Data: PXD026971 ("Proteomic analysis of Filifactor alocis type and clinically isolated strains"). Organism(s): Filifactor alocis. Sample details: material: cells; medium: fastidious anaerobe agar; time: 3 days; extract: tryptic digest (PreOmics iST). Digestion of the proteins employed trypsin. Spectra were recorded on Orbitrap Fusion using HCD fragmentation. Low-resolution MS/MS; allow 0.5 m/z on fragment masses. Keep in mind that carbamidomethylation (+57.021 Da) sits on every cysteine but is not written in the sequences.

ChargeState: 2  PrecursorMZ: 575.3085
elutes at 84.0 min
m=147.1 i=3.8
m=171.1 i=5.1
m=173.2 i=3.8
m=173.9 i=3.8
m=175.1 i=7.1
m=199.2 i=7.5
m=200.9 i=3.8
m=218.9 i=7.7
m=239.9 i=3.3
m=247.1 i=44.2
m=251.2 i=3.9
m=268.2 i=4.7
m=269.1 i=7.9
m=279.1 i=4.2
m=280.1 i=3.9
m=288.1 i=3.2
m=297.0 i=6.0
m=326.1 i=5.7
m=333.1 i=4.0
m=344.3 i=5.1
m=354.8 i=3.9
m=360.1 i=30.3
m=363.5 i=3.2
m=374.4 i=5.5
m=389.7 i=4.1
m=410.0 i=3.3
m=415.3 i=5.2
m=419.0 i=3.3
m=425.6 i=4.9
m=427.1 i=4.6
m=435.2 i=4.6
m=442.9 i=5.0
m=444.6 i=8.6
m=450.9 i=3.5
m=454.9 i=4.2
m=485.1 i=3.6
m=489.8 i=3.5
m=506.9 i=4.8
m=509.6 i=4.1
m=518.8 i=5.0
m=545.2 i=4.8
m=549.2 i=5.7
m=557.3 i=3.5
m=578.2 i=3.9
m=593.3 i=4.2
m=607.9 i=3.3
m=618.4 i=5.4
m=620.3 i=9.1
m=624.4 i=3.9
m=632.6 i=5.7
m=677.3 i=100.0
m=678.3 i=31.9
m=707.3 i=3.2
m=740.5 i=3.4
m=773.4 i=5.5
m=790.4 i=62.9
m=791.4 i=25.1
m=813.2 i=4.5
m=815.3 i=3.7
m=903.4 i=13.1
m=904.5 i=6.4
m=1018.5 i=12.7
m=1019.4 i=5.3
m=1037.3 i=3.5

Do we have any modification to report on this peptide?
No, there is none to report.

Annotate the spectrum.
y1 at 175.1; b2 at 247.1; y2 at 288.1; b3 at 360.1; y3 at 435.2; y4 at 549.2; y5 at 620.3; y6 at 677.3; y6 iso1 at 678.3; y7-NH3 at 773.4; y7 at 790.4; y7 iso1 at 791.4; y8 at 903.4; y8 iso1 at 904.5; y9 at 1018.5; y9 iso1 at 1019.4

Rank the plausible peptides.
MDIIGANFLR (prob. 0.99)

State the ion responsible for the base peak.
Ion y6 is the peak at m/z 677.3: the last 6 residues (GANFLR), charge 1+.

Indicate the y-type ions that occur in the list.
y1, y2, y3, y4, y5, y6, y7, y8 and y9.

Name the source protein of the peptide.
Elongation factor G (fusA, D6GR12), residues 137 to 146.